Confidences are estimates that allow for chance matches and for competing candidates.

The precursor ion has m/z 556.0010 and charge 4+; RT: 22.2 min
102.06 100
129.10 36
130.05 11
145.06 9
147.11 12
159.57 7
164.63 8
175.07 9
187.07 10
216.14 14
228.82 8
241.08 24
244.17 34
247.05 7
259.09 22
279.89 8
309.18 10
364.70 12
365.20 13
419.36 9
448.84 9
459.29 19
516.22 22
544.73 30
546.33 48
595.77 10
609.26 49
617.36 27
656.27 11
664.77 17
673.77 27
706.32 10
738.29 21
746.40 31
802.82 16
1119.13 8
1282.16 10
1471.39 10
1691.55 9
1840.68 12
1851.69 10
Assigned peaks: 147.11: y1 +K; 244.17: y2 +P; 459.29: y4 +SK; 546.33: y5 +S; 617.36: y6 +A; 309.18: y6(2+); 746.40: y7 +E; 595.77: y11(2+); 516.22: b9(2+); 544.73: b10(2+) +G; 609.26: b11(2+) +E; 673.77: b12(2+) +E; 738.29: b13(2+) +E; 802.82: b14(2+) +E; 129.10: y1-H2O; 364.70: y7-H2O(2+); 664.77: b12-H2O(2+); 175.07: int SS; 187.07: int EG; 216.14: int SK; 241.08: int EE-H2O; 259.09: int EE; 102.06: imm E
Proposed peptide: RKDSEDGNEGEEEEASSKPK
Reliability: secure, 99%
Close rivals: none close
Theoretical neutral mass: 2219.9778 Da
Precursor mass error: -1.3 ppm
Explained intensity: 78%
Cleavages seen: 10 of 19
Neutral mass: 2219.975 Da

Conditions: The analysed material came from Arabidopsis thaliana. Anti-GFP magnetic bead IP, SDS-PAGE in-gel trypsin/Lys-C digestion, reverse-phase nanoLC (C18, 90 min gradient) on Q Exactive Orbitrap, data-dependent top 20 HCD. Conditions of this sample: material: root culture anti-GFP immunoprecipitate; genotype: pMDS1-SHR (GFP negative control line). Proteins were cut into peptides with trypsin. Instrument | Q Exactive.